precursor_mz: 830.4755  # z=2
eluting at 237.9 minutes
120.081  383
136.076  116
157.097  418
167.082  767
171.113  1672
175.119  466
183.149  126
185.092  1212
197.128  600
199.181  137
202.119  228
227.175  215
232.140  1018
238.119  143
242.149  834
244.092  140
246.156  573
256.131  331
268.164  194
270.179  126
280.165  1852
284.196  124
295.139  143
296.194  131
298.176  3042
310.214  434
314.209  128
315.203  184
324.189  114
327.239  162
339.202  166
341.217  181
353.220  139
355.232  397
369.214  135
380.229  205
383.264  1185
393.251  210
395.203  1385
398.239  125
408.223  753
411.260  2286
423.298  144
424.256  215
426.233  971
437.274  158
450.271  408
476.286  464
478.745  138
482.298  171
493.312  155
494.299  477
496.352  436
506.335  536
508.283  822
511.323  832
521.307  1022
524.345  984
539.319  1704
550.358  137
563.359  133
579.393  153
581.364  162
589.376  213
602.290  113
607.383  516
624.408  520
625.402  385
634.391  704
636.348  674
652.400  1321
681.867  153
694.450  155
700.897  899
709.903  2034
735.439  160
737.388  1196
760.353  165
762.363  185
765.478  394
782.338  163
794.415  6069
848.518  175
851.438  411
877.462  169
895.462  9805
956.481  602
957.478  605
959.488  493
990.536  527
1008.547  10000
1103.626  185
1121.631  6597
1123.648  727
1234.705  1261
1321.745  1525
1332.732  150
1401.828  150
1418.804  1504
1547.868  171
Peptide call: LGAPSLLLTGTQLYGR (0.99)
Formula: C75H126N20O22
Calculated monoisotopic mass: 1658.9356 Da
Precursor mass error: +0.5 ppm
Explained intensity: 82%
Source protein: Integrin alpha-IIb (ITGA2B, P08514)
Taxon: Homo sapiens
Assigned peaks:
mz,ion
136.08,immonium Y
157.10,int(PS-CO)
167.08,int(PS-H2O)
171.11,b2
175.12,y1
185.09,int(PS)
199.18,int(LL-CO)
227.18,int(LL)
232.14,y2
238.12,int(APS-H2O)
242.15,b3
256.13,int(APS)
280.17,int(PSL-H2O)
296.19,int(SLL-H2O)
298.18,int(PSL)
314.21,int(SLL)
339.20,b4
369.21,int(APSL)
395.20,y3
398.24,a5
408.22,b5-H2O
411.26,int(PSLL)
426.23,b5
508.28,y4
511.32,a6
521.31,b6-H2O
524.35,int(PSLLL)
539.32,b6
624.41,a7
634.39,b7-H2O
636.35,y5
652.40,b7
700.90,y13-H2O 2+
709.90,y13 2+
737.39,y6
765.48,b8
794.42,y7
848.52,b9-H2O
895.46,y8
990.54,y9-H2O
1008.55,y9
1103.63,y10-H2O
1121.63,y10
1234.71,y11
1321.75,y12
1418.80,y13

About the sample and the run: Species of origin: Homo sapiens. Conditions of this sample: material: peripheral blood mononuclear cell nuclear extract; treatment: none (nuclear proteome); extract: nuclear extract, FASP digest; method: label-free, SAX fractionation; fraction: SAX pH 8. Fragmentation was carried out by HCD.